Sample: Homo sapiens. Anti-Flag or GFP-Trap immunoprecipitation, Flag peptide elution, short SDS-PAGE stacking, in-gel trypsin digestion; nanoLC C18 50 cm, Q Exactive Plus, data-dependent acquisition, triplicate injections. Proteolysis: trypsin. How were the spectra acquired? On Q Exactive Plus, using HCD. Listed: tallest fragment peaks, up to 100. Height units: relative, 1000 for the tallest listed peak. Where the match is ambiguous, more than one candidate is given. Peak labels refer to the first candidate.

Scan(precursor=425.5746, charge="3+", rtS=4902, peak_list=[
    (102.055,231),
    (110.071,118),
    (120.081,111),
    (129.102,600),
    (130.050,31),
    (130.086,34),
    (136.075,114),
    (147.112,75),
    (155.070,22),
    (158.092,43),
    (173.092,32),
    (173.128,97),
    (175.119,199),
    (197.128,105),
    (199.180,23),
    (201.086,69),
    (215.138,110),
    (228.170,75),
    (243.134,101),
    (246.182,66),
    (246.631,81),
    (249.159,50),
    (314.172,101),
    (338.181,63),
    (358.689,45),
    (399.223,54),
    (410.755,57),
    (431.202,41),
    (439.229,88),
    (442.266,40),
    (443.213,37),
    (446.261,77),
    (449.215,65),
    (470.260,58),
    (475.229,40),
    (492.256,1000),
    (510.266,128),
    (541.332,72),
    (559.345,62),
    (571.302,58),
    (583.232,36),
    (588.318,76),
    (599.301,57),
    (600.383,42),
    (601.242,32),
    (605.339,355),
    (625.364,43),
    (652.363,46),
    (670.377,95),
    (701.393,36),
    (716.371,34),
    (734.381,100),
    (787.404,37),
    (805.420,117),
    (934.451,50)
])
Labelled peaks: none made
Candidate: unidentified
Neutral mass: 1273.702 Da